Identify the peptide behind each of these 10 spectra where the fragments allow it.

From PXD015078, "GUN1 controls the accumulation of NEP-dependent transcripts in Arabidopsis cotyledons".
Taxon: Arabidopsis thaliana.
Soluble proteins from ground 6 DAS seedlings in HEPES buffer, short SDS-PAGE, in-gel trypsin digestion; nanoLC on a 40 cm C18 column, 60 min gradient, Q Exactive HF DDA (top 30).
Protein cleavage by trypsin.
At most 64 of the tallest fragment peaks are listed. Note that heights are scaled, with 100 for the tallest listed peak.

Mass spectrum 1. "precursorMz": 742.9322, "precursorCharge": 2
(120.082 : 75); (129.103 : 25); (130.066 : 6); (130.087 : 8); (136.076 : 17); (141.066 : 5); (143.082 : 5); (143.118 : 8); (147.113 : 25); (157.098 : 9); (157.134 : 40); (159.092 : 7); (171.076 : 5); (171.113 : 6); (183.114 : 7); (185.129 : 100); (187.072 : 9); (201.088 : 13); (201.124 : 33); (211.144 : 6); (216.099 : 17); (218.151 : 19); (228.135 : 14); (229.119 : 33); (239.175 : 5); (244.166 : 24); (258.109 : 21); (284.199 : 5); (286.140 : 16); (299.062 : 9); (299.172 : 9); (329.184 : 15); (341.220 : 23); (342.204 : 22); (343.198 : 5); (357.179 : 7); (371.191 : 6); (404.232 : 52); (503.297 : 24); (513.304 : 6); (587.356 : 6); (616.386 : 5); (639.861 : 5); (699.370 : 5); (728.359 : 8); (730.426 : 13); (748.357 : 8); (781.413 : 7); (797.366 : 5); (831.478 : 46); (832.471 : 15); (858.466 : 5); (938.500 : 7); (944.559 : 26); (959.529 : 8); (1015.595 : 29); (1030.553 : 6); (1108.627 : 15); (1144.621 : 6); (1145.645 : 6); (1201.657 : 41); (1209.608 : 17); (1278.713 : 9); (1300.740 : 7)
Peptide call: LAVGEALTNLVWAK
Chance of being right: 99%
Other candidates: -
Precursor mass error: +6.7 ppm; Residues whose order the peaks leave open: L1-A2
Identified fragments:
ion	m/z
y1-18	129.103
y1-17	130.087
internal AV-28	143.118
y1	147.113
internal VG	157.098
a2	157.134
immonium W	159.092
internal AV	171.113
b2	185.129
internal GE	187.072
internal EA	201.088
y2-17	201.124
internal TN	216.099
y2	218.151
internal NL	228.135
internal GEA	258.109
b3	284.199
internal VGE	286.140
internal LTN	329.184
b4	341.220
internal AVGE	357.179
internal GEAL	371.191
y3	404.232
y4	503.297
y5	616.386
y6	730.426
y7	831.478
y8	944.559
y9	1015.595
y10	1144.621
y11	1201.657
y12	1300.740

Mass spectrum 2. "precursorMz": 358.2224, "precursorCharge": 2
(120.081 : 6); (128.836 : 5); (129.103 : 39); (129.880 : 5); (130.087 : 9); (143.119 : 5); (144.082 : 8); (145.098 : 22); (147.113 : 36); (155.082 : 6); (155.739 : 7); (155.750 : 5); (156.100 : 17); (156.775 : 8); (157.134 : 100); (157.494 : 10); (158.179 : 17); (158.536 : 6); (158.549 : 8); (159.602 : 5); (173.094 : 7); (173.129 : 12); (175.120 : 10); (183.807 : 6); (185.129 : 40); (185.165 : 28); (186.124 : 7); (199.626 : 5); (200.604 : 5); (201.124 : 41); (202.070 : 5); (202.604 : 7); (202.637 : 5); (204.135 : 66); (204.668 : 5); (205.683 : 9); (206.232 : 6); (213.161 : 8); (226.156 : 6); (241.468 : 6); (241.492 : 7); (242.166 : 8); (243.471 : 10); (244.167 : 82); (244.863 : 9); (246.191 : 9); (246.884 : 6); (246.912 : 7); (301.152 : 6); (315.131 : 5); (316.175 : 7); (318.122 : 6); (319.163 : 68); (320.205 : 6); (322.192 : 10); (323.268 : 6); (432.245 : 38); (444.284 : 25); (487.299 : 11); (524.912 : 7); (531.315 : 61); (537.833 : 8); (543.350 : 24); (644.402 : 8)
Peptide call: ALVIDGK
Chance of being right: 50%
Other candidates: AIVIDGK [50%]
These differ only by I and L, which have the same mass.
Identified fragments (best match):
ion	m/z
y1-18	129.103
y1-17	130.087
y1	147.113
a2	157.134
b2	185.129
internal LV-28	185.165
y2-18	186.124
y2	204.135
internal LV	213.161
y3-18	301.152
y3	319.163
y4	432.245
y5	531.315
y6	644.402

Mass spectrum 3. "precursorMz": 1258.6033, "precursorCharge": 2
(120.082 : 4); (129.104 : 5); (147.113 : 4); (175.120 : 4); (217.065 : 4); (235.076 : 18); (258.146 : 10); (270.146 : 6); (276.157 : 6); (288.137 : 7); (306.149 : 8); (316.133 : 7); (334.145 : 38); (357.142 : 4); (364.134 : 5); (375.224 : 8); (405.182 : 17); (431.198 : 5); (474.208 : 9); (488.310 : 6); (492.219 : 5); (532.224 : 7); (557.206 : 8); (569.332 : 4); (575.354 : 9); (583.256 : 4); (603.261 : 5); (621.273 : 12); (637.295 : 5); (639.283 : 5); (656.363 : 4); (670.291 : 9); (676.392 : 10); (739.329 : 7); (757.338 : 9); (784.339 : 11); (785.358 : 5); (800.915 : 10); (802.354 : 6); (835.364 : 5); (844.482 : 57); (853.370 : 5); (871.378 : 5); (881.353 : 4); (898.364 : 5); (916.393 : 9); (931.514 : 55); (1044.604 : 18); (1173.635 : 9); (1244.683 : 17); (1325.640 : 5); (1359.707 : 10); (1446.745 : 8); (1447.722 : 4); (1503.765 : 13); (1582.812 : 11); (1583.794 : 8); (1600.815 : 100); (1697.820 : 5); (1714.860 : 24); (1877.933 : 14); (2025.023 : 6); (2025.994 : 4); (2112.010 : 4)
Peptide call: M(ox)SVASFYNPGSDAEISPATSLVEK
Chance of being right: 99%
Other candidates: -
Precursor mass error: +5.2 ppm; Residues whose order the peaks leave open: M1-S2, P17-A18, T19-S20
Identified fragments:
ion	m/z
immonium F	120.082
y1-18	129.104
y1	147.113
b2-18	217.065
b2	235.076
y2-18	258.146
b3-64	270.146
y2	276.157
a3	306.149
b3-18	316.133
b3	334.145
internal PGSD	357.142
y3	375.224
b4	405.182
b5-18	474.208
y4	488.310
b5	492.219
internal PATSLV	569.332
b6-18	621.273
b6	639.283
y6	676.392
b7-18	784.339
y16(2+)	800.915
b7	802.354
y8	844.482
b8	916.393
y9	931.514
y10	1044.604
y11	1173.635
y12	1244.683
y13	1359.707
y14	1446.745
y15	1503.765
y16-18	1582.812
y16-17	1583.794
y16	1600.815
y17-17	1697.820
y17	1714.860
y18	1877.933
y20	2112.010

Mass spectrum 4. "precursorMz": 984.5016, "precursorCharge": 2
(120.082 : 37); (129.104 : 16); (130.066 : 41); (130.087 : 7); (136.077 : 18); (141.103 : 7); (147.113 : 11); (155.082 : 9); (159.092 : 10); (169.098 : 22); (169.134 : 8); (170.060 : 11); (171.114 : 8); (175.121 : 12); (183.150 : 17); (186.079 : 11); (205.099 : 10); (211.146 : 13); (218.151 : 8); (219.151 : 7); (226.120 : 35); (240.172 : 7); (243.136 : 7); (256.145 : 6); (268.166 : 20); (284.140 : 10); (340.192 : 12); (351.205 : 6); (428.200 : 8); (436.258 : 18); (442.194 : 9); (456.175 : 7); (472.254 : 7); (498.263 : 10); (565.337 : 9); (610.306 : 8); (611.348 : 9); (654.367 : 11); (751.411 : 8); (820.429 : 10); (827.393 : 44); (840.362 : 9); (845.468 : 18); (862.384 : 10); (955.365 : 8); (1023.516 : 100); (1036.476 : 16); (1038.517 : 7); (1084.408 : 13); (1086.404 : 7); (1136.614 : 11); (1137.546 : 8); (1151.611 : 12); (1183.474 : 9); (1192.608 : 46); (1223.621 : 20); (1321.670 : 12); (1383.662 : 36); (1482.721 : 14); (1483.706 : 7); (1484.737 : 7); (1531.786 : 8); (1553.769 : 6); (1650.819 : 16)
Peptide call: GFLPAVC(cam)SLPVPGYMFGR
Chance of being right: 99%
Other candidates: -
Precursor mass error: +4.5 ppm; Residues whose order the peaks leave open: G1-F2, P10-V11, P12-G17
Identified fragments:
ion	m/z
immonium F	120.082
immonium Y	136.077
y1	175.121
b2	205.099
internal PAV	268.166
internal PVPG	351.205
internal PAVC(cam)	428.200
y7	827.393
y9	1023.516
y10	1136.614
y11	1223.621
y12	1383.662
y13	1482.721
y14	1553.769
y15	1650.819

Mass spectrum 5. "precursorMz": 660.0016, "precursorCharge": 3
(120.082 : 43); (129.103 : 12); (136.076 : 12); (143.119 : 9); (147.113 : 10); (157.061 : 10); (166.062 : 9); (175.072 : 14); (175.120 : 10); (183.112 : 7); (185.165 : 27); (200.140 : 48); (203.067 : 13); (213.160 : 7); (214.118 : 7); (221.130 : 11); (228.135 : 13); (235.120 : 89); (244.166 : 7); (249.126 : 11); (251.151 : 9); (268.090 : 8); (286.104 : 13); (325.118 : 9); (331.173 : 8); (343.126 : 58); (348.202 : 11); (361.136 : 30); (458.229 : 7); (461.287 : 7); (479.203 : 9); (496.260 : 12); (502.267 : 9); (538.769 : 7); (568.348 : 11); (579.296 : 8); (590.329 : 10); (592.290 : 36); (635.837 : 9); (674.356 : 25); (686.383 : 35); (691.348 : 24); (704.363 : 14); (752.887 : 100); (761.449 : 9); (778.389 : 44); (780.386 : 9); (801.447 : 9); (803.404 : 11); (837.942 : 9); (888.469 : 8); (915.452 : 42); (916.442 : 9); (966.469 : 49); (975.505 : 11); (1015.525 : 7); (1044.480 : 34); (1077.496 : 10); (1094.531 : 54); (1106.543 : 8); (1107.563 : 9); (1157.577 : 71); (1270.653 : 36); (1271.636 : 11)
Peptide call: DSTGIPHILEHSVLC(cam)GSR
Chance of being right: 99%
Other candidates: -
Precursor mass error: +4.6 ppm; Residues whose order the peaks leave open: D1-S2, C15-S17
Identified fragments:
ion	m/z
a2	175.072
y1	175.120
internal VL-28	185.165
b2	203.067
internal VL	213.160
internal PH	235.120
internal HI	251.151
b3-18	286.104
b4-18	343.126
internal IPH	348.202
b4	361.136
y8(2+)	458.229
internal IPHI	461.287
y4	479.203
y10(2+)	579.296
internal PHILE	590.329
y5	592.290
y11(2+)	635.837
y6	691.348
y12(2+)	704.363
y13(2+)	752.887
y7	778.389
b8-18	803.404
y15(2+)	837.942
y16(2+)	888.469
y8	915.452
y9	1044.480
y10	1157.577
y11	1270.653

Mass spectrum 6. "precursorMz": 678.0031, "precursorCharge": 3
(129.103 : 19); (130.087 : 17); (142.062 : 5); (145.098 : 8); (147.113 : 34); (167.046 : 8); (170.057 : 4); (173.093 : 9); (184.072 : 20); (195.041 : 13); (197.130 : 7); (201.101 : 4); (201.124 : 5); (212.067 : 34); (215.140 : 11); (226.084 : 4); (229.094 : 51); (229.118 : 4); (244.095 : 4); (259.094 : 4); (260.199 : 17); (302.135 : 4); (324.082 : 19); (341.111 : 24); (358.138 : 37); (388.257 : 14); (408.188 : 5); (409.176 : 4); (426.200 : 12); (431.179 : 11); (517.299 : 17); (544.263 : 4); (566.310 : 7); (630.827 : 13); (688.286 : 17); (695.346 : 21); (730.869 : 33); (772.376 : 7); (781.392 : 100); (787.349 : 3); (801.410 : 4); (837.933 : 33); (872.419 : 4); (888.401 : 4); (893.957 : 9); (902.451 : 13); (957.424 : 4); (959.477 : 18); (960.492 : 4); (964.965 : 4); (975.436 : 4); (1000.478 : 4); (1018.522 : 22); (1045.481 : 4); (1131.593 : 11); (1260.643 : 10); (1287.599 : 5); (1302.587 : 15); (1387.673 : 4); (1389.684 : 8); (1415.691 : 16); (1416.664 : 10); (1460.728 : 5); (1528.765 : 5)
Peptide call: NNEITAEEITERDEGALK
Chance of being right: 99%
Other candidates: -
Precursor mass error: +5.8 ppm; Residues whose order the peaks leave open: T10-D13, G15-A16
Identified fragments:
ion	m/z
y1-18	129.103
y1-17	130.087
internal TA-28	145.098
y1	147.113
internal TA	173.093
internal IT-18	197.130
a2	201.101
b2-17	212.067
internal IT	215.140
internal NE-18	226.084
b2	229.094
internal NE	244.095
internal EE	259.094
y2	260.199
internal TAE	302.135
b3-17	341.111
b3	358.138
y4	388.257
internal TAEE	431.179
y5	517.299
y10(2+)	566.310
y11(2+)	630.827
y12(2+)	695.346
y13(2+)	730.869
y14-18(2+)	772.376
y14(2+)	781.392
y15(2+)	837.933
y16(2+)	902.451
y17(2+)	959.477
y9	1018.522
y10	1131.593
y11	1260.643
y12	1389.684
y13	1460.728

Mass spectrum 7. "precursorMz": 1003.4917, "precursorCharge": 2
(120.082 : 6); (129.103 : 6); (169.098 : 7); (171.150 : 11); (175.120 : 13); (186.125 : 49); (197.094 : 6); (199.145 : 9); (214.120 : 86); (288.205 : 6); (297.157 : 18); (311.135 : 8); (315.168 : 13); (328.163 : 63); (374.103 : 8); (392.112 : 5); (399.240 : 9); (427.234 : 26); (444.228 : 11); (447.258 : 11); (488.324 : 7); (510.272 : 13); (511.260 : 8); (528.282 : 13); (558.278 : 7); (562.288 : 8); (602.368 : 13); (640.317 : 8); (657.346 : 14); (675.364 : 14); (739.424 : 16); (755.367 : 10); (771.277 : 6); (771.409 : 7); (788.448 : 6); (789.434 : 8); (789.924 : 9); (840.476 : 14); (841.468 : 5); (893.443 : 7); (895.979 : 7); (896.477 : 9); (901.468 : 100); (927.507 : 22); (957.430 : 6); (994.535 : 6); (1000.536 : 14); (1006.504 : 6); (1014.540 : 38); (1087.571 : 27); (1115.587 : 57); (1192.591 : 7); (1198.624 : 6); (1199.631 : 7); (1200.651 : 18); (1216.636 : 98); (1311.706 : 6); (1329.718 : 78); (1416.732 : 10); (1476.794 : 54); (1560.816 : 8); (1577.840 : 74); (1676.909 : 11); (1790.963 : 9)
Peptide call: VVEDM(ox)SELSVPELDSNVK
Chance of being right: 99%
Other candidates: -
Precursor mass error: +6.3 ppm; Residues whose order the peaks leave open: E3-M5, S6-E7, P11-E12, S15-K18
Identified fragments:
ion	m/z
y1-18	129.103
a2	171.150
b2	199.145
y4	447.258
y5	562.288
y6	675.364
y8	901.468
y9	1000.536
y10	1087.571
y11	1200.651
y13	1416.732

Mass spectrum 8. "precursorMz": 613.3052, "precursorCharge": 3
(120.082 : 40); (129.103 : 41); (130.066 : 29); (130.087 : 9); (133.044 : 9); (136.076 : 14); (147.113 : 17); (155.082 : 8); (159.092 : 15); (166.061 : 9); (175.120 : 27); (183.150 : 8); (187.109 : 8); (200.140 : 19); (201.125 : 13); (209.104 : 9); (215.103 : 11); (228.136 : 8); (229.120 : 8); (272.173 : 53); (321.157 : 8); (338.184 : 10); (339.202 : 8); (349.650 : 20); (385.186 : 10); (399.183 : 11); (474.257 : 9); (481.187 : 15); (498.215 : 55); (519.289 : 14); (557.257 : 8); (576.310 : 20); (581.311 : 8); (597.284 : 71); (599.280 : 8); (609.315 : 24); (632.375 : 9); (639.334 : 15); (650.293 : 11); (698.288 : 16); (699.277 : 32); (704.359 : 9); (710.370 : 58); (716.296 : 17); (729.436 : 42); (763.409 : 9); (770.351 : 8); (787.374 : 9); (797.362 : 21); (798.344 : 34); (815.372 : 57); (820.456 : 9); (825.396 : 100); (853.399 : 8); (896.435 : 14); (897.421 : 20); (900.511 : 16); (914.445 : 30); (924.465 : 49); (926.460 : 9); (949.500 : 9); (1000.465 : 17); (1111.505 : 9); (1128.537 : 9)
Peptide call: QTFHSDVVVDLVC(cam)YR
Chance of being right: 99%
Other candidates: -
Precursor mass error: +5.9 ppm; Residues whose order the peaks leave open: Q1-D6
Identified fragments:
ion	m/z
immonium F	120.082
immonium C(cam)	133.044
immonium Y	136.076
y1	175.120
internal DV-28	187.109
internal DL-28	201.125
internal DV	215.103
internal DL	229.120
y2-17	321.157
y2	338.184
b6-18(2+)	349.650
b7-18(2+)	399.183
y3-17	481.187
y3	498.215
y4	597.284
b6-18	698.288
b6-17	699.277
y5	710.370
b6	716.296
a7	787.374
b7-18	797.362
b7-17	798.344
b7	815.372
y6	825.396
b8-18	896.435
b8-17	897.421
b8	914.445
y7	924.465
b10-17	1111.505
b10	1128.537

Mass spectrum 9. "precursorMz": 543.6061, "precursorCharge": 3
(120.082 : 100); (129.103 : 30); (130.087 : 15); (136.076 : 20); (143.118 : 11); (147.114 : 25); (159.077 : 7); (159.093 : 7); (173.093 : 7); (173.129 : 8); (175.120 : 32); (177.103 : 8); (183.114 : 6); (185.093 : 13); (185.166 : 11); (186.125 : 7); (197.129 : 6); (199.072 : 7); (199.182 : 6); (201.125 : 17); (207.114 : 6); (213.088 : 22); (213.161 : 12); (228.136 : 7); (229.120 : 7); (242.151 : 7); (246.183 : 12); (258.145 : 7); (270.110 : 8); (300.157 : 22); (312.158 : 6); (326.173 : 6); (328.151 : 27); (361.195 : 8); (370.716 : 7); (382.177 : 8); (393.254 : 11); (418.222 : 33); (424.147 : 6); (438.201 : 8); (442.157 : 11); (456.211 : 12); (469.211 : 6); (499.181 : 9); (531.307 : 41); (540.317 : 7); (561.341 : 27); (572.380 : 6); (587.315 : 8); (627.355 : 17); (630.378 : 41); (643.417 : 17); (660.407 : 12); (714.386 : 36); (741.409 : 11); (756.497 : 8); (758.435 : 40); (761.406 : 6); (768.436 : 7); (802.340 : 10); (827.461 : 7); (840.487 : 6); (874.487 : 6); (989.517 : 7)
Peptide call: VGFGPDGGDLSSFFVK
Chance of being right: 90%
Other candidates: -
Precursor mass error: +5.1 ppm; Residues whose order the peaks leave open: V1-G4, P5-D9
Identified fragments:
ion	m/z
immonium F	120.082
a2	129.103
y1-17	130.087
y1	147.114
y3(2+)	197.129
y2	246.183
internal GPD	270.110
b4	361.195
internal SFF	382.177
y3	393.254
internal PDGGD	442.157
internal SSFF	469.211
y4	540.317
y5	627.355
y6	714.386
b9	802.340
y7	827.461

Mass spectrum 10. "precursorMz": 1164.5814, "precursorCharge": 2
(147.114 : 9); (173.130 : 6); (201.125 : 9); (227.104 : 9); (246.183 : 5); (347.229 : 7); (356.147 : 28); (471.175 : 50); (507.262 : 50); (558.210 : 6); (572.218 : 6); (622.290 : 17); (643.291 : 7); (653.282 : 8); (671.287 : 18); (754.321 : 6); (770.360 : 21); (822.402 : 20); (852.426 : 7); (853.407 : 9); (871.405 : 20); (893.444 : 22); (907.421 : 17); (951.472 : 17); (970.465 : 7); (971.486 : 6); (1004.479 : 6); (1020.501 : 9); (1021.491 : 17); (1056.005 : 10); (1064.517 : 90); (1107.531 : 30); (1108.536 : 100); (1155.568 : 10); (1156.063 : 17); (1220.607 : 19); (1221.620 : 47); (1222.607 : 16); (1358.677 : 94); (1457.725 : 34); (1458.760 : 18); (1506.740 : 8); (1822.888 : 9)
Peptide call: VTPEEDSLVHISQASLDC(cam)TVK
Chance of being right: 99%
Other candidates: -
Precursor mass error: +7.2 ppm; Residues whose order the peaks leave open: V1-T2, P3-E4, E5-D6, S7-L8, S15-L16
Identified fragments:
ion	m/z
y1	147.114
a2	173.130
b2	201.125
internal PE	227.104
y2	246.183
y3	347.229
internal PEE	356.147
internal PEED	471.175
y4	507.262
y5	622.290
a6	643.291
b6-18	653.282
b6	671.287
y7	822.402
b8-18	853.407
b8	871.405
y8	893.444
y17(2+)	951.472
b9	970.465
y9-17	1004.479
y9	1021.491
y19-17(2+)	1056.005
y19(2+)	1064.517
b10	1107.531
y10	1108.536
p-18(2+)	1155.568
p-17(2+)	1156.063
b11	1220.607
y11	1221.620
y12	1358.677
y13	1457.725
b14	1506.740